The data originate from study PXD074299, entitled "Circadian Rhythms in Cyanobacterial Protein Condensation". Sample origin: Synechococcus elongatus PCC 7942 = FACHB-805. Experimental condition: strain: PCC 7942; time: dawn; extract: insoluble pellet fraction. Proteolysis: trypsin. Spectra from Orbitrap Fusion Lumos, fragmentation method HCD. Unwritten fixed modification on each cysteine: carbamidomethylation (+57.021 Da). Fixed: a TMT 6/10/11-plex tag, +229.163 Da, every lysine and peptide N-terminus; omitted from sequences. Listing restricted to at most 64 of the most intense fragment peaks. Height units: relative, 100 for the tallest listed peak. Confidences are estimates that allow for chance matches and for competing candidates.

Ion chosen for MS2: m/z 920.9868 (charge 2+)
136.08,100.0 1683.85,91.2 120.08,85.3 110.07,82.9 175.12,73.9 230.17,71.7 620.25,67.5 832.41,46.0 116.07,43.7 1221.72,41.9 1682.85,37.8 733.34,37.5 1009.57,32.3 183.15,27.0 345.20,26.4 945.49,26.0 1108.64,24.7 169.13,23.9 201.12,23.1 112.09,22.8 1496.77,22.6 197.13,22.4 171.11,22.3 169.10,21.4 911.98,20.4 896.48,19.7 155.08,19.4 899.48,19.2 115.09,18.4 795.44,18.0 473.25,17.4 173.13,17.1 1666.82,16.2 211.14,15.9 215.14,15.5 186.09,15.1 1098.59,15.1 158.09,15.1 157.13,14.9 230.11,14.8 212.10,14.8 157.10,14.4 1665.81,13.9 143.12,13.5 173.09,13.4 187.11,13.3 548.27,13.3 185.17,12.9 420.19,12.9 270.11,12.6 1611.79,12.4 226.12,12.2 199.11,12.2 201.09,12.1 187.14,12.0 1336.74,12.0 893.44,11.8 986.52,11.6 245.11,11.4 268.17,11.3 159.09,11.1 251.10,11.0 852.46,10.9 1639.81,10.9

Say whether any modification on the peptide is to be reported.
No, none.

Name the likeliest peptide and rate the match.
DCDLVLTSYSLVAR
Confidence: confident, 99%

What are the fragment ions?
immonium Y: 136.08
y1: 175.12
tag ion: 230.17
b3: 620.25
b5: 832.41
y11: 1221.72
b4: 733.34
y9: 1009.57
b1: 345.20
b6: 945.49
y10: 1108.64
immonium R-NH3: 112.09
b11: 1496.77
p-H2O 2+: 911.98
y8: 896.48
y7: 795.44
y1-NH3: 158.09
y12: 1336.74